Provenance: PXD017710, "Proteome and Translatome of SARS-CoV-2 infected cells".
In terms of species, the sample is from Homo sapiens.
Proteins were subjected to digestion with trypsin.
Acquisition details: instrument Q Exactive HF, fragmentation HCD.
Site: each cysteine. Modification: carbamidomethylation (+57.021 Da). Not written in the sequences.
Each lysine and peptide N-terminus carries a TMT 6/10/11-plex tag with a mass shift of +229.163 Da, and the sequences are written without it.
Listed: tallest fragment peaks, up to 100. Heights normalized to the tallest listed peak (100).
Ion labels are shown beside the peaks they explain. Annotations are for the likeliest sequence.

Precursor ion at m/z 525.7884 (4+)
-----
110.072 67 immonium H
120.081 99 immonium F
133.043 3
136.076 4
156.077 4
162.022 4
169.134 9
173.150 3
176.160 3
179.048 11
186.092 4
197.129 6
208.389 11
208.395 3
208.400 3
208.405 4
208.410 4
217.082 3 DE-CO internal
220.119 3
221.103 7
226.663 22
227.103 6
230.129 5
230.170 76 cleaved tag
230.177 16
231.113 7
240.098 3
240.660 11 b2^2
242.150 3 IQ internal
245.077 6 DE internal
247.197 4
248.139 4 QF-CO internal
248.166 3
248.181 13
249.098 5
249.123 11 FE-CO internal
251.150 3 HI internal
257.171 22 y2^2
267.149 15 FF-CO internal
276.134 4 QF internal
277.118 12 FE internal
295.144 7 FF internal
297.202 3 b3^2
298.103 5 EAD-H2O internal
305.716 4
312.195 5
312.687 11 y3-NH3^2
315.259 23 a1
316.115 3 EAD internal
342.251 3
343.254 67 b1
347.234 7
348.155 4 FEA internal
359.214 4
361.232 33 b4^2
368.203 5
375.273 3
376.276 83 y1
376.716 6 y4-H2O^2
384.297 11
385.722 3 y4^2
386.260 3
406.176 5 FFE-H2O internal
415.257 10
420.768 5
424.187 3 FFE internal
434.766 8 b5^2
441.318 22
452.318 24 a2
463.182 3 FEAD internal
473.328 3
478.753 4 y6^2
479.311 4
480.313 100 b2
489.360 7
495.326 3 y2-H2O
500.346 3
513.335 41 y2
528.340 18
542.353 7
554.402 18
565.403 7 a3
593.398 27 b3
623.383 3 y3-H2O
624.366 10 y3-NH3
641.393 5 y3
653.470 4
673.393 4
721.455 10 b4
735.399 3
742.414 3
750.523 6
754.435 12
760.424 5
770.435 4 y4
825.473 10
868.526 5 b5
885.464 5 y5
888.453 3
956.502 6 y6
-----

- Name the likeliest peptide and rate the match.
  LHIQFFEADEQHK
Certainty: very high

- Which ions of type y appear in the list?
  y1, y2, y3, y4, y5 and y6.

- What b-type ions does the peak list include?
  b1, b2, b3, b4 and b5.

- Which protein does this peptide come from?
  Protein phosphatase 1 regulatory subunit 21 (PPP1R21, Q6ZMI0), residues 122 to 134.

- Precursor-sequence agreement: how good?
  Error in ppm: +1.9 (calculated m/z 525.7874).